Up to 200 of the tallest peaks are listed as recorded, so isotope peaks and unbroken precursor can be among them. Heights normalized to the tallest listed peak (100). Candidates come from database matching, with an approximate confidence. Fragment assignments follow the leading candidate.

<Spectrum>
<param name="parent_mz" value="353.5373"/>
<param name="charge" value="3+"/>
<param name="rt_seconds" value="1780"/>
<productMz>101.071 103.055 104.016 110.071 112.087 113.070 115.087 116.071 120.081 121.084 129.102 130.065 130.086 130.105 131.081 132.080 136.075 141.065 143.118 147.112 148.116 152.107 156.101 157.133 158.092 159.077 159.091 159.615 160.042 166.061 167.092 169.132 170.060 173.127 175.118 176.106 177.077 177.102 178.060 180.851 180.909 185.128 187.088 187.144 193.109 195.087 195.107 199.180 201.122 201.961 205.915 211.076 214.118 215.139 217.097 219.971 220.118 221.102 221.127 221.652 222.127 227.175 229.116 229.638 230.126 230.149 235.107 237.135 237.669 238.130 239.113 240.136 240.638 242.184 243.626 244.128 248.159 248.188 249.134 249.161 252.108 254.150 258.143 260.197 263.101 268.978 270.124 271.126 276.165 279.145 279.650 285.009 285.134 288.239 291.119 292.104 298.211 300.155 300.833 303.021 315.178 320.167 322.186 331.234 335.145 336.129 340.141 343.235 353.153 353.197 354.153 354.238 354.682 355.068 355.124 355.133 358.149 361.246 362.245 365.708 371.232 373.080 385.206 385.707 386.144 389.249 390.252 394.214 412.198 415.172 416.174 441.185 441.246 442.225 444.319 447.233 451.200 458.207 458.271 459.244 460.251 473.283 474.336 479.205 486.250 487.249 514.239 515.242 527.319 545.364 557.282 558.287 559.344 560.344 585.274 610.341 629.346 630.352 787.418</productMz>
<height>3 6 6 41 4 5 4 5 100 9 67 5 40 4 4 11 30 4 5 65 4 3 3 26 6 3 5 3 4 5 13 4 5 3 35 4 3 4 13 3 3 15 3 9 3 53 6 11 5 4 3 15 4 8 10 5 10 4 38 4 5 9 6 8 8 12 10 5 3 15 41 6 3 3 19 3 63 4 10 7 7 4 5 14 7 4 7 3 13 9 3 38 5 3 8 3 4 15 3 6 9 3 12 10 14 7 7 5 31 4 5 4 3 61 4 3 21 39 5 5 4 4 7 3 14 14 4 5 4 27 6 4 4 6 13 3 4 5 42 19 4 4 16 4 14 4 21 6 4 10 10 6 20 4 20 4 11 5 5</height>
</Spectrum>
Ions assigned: {"147.11": "y1", "248.16": "y2", "361.25": "y3", "237.67": "y4++", "545.36": "y5", "195.09": "b2", "358.15": "b3", "415.17": "b4", "514.24": "b5", "585.27": "b6", "129.10": "y1-H2O", "130.09": "y1-NH3", "230.15": "y2-H2O", "116.07": "y2-NH3++", "343.24": "y3-H2O", "177.08": "b2-H2O", "340.14": "b3-H2O", "167.09": "a2", "557.28": "a6", "298.21": "internal ALL", "110.07": "imm(H)", "136.08": "imm(Y)", "130.11": "y1-H2O iso1", "148.12": "y1 iso1", "249.16": "y2 iso1", "416.17": "b4 iso1", "515.24": "b5 iso1", "558.29": "a6 iso1"}
Proposed sequence: GHYGVALLTK (0.99)
Formula: C49H79N13O13 | Matched intensity: 33% | Backbone bonds with an ion: 8 of 9 | Measured neutral mass: 1057.590 Da | Residues the ladder does not order: G1-H2
Another precursor seems to contribute: LKEVGVGTGLHFR (4+, m/z 353.96): y1 175.12, b2 242.18, y2 322.19, y3 459.24, b5 527.32, y5 629.35, y7 787.42

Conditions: enzyme=trypsin. The data come from Q Exactive HF.